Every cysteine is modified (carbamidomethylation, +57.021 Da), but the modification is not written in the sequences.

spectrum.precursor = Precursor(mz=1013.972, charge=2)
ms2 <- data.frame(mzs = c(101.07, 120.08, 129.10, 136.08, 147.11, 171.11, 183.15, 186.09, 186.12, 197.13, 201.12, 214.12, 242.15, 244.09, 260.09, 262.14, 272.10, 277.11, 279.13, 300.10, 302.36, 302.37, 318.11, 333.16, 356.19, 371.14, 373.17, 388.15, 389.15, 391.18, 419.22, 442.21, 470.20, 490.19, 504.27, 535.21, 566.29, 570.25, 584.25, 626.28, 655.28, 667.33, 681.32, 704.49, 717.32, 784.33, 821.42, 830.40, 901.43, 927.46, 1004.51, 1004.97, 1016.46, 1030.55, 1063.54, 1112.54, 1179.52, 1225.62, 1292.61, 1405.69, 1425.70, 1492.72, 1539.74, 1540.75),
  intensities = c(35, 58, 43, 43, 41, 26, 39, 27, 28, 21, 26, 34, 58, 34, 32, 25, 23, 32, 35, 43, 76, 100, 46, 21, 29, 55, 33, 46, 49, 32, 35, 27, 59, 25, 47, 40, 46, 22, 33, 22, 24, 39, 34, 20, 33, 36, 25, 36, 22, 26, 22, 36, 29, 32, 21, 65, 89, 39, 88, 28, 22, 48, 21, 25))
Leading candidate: SGDQFSIIYDAYYIEDK (high)
Mods: none; Chemical formula: C93H131N19O32; Theoretical neutral mass: 2025.9208 Da; Intensity explained: 37%; Bonds covered: 14 of 16; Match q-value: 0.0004; Neutral mass: 2025.929 Da; Order not fixed by the main ion series: S1-D3
Explained peaks: 147.11 is y1, 262.14 is y2, 391.18 is y3, 504.27 is y4, 667.33 is y5, 830.40 is y6, 901.43 is y7, 1016.46 is y8, 1179.52 is y9, 1292.61 is y10, 1405.69 is y11, 1492.72 is y12, 260.09 is b3, 388.15 is b4, 535.21 is b5, 129.10 is y1-18, 373.17 is y3-18, 717.32 is b7-18, 101.07 is immonium Q, 120.08 is immonium F, 136.08 is immonium Y

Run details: The specimen is from Legionella pneumophila. Digestion of the proteins employed trypsin. Fragmentation was carried out by HCD, with Q Exactive as the instrument.